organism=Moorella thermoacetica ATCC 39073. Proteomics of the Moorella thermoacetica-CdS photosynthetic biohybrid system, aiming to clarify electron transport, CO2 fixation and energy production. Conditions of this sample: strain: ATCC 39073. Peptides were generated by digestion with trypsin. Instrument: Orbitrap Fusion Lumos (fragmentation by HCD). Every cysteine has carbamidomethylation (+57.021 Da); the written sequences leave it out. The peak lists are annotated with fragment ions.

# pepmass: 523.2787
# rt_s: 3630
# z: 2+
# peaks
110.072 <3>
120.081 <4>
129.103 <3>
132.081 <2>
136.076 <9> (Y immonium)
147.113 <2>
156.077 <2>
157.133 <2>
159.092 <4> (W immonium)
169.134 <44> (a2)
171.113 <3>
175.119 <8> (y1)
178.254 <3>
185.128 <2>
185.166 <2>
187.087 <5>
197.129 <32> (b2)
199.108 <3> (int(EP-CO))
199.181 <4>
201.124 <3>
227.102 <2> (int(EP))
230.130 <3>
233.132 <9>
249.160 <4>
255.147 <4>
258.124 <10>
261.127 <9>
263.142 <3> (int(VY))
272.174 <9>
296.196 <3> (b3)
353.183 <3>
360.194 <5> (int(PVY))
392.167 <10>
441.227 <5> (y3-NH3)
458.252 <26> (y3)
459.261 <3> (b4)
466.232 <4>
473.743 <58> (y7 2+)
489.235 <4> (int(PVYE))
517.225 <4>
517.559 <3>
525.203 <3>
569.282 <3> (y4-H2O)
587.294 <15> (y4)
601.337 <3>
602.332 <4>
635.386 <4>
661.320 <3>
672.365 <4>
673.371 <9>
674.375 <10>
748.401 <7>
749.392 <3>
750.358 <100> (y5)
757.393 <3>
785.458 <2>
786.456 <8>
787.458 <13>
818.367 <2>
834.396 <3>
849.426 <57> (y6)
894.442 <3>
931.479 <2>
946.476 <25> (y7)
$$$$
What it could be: {"VPVYEPWR": "95%"}
Elemental formula: C51H72N12O12
Bonds covered: 6 of 7
Order not fixed by the main ion series: P6-W7